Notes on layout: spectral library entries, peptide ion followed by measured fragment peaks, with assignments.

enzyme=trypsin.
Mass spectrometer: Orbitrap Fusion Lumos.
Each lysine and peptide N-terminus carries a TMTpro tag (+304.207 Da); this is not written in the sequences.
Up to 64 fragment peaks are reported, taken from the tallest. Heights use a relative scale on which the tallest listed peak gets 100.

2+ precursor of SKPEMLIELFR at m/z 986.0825
175.119 12 y1
219.404 2
220.151 2
223.585 3
226.822 47
230.170 8
233.179 3
239.423 3
243.387 3
305.215 6 intact tag
313.239 2
320.635 3
322.187 4 y2
388.287 3
413.600 3
435.271 17 y3
451.319 3
457.436 3
590.346 3
591.345 7 b5^2
647.886 10 b6^2
677.398 4 y5
686.981 3
704.427 13 b7^2
745.380 3
754.956 5
768.951 26 b8^2
774.467 7
790.474 9 y6
796.557 6 a2
824.548 18 b2
825.489 12 b9^2
833.982 5
887.552 8
888.482 3
921.521 15 y7
962.709 3
977.074 8 prec-H2O^2
977.578 12 prec-NH3^2
1023.138 3
1050.643 7 b4
1147.619 36 y9
1155.911 3
1294.764 4 b6
1366.327 3
1407.863 5 b7
1536.899 9 b8
1579.901 4 y10
1649.990 4 b9
1666.951 10
1667.979 5
1738.974 5
1742.004 8
1792.989 4
1794.016 4
1795.001 10
1796.001 15
1810.024 62
1812.019 69
1813.031 100
1816.038 58
1841.031 8
Match confidence: 99%